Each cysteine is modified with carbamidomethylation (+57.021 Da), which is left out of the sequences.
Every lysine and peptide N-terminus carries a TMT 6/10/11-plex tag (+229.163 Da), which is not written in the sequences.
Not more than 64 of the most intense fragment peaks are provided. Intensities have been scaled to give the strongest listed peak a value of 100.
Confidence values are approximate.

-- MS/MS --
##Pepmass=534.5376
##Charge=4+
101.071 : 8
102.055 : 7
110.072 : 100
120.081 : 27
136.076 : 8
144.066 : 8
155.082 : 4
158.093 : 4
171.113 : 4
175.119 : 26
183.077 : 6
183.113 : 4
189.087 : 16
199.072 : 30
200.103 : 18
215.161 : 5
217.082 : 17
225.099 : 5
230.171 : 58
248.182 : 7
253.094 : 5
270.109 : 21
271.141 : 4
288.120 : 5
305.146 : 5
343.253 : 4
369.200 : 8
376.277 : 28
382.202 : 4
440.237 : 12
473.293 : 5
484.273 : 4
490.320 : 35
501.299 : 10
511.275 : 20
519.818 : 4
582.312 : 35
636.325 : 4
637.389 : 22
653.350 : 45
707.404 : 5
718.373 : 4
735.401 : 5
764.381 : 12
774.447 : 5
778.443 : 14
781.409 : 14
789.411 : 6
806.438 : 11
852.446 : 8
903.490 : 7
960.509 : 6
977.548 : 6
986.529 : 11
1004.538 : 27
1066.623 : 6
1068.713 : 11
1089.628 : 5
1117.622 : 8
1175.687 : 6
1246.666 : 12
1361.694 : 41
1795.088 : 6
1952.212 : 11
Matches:
1. RDFSAPTLEDHFNK: almost certain
Calculated monoisotopic mass: 2134.1213 Da; Protein: Microfibrillar-associated protein 1 (MFAP1, P55081); Residues: 358-371; Measured neutral mass: 2134.121 Da
Fragment ions:
Imm-H: 110.072
intact tag: 230.171
b10: 1361.694
y2: 490.320
y1: 376.277
Imm-F: 120.081
b7: 1004.538
y3: 637.389
a5: 778.443
b9: 1246.666
b7-H2O: 986.529
b5: 806.438
b2: 501.299
b8: 1117.622
b6: 903.490
Imm-E: 102.055
b5-NH3: 789.411
y4: 774.447
internal DH: 253.094
b4: 735.401
y2-NH3: 473.293
a4: 707.404
a8: 1089.628
internal DH-CO: 225.099
b2-NH3: 484.273
b4-NH3: 718.373

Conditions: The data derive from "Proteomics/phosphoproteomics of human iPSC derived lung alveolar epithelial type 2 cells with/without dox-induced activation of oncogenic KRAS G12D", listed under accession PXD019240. Sample species: Homo sapiens. Recorded for this sample: strain: iPSC line with NKX2-1 GFP and SFTPC tdTomato reporters; material: iPSC-derived alveolar epithelial type 2 cells; genotype: doxycycline-inducible KRAS G12D in AAVS1; extract: whole proteome; tmt mix: doxycycline vs vehicle. Proteolysis was carried out with trypsin. Data were collected on Q Exactive HF-X. Fragment m/z values are singly charged equivalents where a charge could be assigned, and as recorded otherwise.